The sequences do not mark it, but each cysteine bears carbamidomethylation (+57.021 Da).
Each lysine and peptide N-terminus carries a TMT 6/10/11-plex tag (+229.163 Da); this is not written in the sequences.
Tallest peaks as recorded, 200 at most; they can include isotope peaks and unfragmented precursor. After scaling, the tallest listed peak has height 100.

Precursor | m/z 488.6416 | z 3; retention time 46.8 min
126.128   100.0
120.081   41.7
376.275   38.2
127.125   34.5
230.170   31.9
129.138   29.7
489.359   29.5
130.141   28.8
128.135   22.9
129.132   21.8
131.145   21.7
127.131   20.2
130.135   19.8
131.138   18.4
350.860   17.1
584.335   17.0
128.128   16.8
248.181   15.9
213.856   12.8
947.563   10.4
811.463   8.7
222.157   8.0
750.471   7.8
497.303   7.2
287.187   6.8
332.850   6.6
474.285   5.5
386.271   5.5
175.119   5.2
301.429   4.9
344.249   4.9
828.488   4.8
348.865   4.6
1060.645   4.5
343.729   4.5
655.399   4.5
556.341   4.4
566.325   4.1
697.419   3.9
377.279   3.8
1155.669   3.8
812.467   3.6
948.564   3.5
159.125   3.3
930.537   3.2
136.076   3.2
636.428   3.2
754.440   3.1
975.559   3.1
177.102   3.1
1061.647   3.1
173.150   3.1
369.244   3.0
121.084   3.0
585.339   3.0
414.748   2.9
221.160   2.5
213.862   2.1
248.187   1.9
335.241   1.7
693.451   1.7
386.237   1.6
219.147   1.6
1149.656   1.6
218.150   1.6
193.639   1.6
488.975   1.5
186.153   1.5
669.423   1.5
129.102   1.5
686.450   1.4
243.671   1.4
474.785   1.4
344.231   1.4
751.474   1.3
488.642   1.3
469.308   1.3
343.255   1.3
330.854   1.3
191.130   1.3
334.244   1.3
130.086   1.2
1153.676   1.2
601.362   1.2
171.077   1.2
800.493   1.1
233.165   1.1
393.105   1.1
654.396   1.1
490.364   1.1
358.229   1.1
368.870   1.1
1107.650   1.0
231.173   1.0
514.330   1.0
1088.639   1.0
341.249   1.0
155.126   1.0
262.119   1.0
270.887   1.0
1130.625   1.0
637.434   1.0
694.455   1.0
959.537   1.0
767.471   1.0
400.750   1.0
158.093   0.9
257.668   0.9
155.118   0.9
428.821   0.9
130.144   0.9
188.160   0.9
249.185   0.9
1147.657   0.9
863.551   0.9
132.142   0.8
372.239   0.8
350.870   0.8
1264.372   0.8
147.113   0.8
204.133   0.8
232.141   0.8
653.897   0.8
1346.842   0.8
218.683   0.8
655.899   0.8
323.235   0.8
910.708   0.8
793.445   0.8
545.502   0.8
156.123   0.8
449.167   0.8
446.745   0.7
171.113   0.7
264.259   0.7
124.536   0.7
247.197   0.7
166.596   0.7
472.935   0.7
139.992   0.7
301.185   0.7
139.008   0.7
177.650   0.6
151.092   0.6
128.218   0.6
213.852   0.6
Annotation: y1 376.28 | y3 636.43 | y4 693.45 | y5 750.47 | y6 863.55 | b1 386.27 | b1++ 193.64 | b2 514.33 | b2++ 257.67 | b3 601.36 | b3++ 301.19 | b5++ 386.24 | b6 828.49 | b6++ 414.75 | b7 975.56 | b8 1088.64 | y8-H2O 1060.65 | b2-NH3 497.30 | b3-NH3 584.34 | b4-NH3 697.42 | b5-NH3 754.44 | b6-NH3 811.46 | a6 800.49 | a7 947.56 | prec+++ 488.64 | internal LG 171.11 | internal GGF 262.12 | Imm-F 120.08 | tag ion 230.17 | reporter 126.13 | reporter 127.13 | reporter 127.13 | reporter 128.13 | reporter 128.14 | reporter 129.13 | reporter 129.14 | reporter 130.14 | reporter 130.14 | reporter 130.14 | reporter 131.14 | reporter 131.15 | Imm-F isotope 121.08 | reporter isotope 132.14 | tag ion isotope 231.17 | y1 isotope 377.28 | prec+++ isotope 488.98 | b3-NH3 isotope 585.34 | y3 isotope 637.43 | y4 isotope 694.46 | y5 isotope 751.47 | b6-NH3 isotope 812.47 | a7 isotope 948.56 | y8-H2O isotope 1061.65
Ranked matches:
1) RQSLGGFLK (99%)
Mass error: +0.3 ppm; Explained intensity: 71%; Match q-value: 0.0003; Protein: Breast carcinoma-amplified sequence 1 homolog (Bcas1, Q80YN3); Residues: 599-607; Species: Mus musculus; Measured neutral mass: 1462.903 Da; Residues whose order the peaks leave open: none

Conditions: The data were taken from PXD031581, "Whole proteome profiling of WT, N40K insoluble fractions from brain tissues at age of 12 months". Source species: Mus musculus. Recorded for this sample: run type: fraction series; material: hippocampus; time: 12 months of age; extract: RIPA-insoluble fraction (8 M urea, 2% SDS); tmt mix: wild type and N40K transgenic; fraction: 29. Proteolysis was carried out with trypsin. Mass spectrometer: Q Exactive HF. Fragmentation method: HCD.